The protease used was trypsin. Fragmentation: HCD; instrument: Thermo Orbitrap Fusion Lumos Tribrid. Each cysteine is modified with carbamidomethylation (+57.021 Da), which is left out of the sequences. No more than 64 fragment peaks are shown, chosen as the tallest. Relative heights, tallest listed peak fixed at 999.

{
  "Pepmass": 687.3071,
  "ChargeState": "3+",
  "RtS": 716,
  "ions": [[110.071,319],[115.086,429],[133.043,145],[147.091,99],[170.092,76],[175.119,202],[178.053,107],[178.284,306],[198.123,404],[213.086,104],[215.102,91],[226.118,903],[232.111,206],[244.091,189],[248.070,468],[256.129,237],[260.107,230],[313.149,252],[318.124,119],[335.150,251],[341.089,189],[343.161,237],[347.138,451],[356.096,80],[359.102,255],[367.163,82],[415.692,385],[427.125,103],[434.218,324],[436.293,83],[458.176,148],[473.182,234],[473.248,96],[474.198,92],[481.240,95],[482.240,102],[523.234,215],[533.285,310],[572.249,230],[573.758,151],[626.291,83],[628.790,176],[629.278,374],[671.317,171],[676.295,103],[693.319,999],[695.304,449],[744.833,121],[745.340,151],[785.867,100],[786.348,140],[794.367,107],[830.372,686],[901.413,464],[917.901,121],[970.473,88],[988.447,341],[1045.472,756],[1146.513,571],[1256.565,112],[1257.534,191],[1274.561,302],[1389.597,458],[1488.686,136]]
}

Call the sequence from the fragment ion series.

The precursor sits at m/z 687.3071 with charge 3+, so the neutral mass is 2058.899 Da.

y series | from C-terminus | start H2O + H+ (19.018):
y1 175.119: +156.101 = R
y2 335.150: +160.031 = C(+57.02)
y3 434.218: +99.068 = V
y4 533.285: +99.067 = V
y5 693.319: +160.034 = C(+57.02)
y6 830.372: +137.053 = H
y7 901.413: +71.041 = A
y8 988.447: +87.034 = S
y9 1045.472: +57.025 = G
y10 1146.513: +101.041 = T
y11 1274.561: +128.048 = Q
y12 1389.597: +115.036 = D
Delta (MH+ - last y): 670.31 = an unassigned stretch

b ladder, starting at 1.007 for a proton, read from the N-terminus:
b2 226.118: +225.111 = a gap consistent with P + Q
b3 313.149: +87.031 = S
b4 473.182: +160.033 = C(+57.02)
b5 572.249: +99.067 = V
b6 671.317: +99.068 = V
b7 786.348: +115.031 = D

Partial sequence: [225.111 Da]SCVVDQTGSAHCVVCR.

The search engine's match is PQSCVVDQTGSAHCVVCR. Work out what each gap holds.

PQ accounts for the 225.111 gap (calc. 225.111).
Calculated mass 2058.903 Da; observed 2058.899 Da.

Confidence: 99%
Ion assignments: [(693.32, "y5"), (226.12, "b2"), (1045.47, "y9"), (830.37, "y6"), (1146.51, "y10"), (248.07, "SC internal"), (901.41, "y7"), (1389.60, "y12"), (347.14, "SCV internal"), (695.30, "y12++"), (198.12, "a2"), (415.69, "y6++"), (629.28, "y11-NH3++"), (988.45, "y8"), (434.22, "y3"), (110.07, "imm(H)"), (533.29, "y4"), (1274.56, "y11"), (313.15, "b3"), (335.15, "y2"), (343.16, "VDQ internal"), (473.18, "b4"), (572.25, "b5"), (260.11, "CV internal"), (523.23, "y9++"), (232.11, "CV-CO internal"), (175.12, "y1"), (1257.53, "y11-NH3"), (244.09, "DQ internal"), (628.79, "y11-H2O++"), (671.32, "b6"), (745.34, "y13++ M+1"), (573.76, "y10++"), (133.04, "imm(C(cam))"), (786.35, "b7"), (1488.69, "y13"), (917.90, "y16++"), (744.83, "y13++"), (318.12, "y2-NH3"), (1256.57, "y11-H2O"), (794.37, "y14++"), (676.30, "y5-NH3"), (785.87, "y14-NH3++"), (474.20, "CVVD internal"), (215.10, "VD internal")]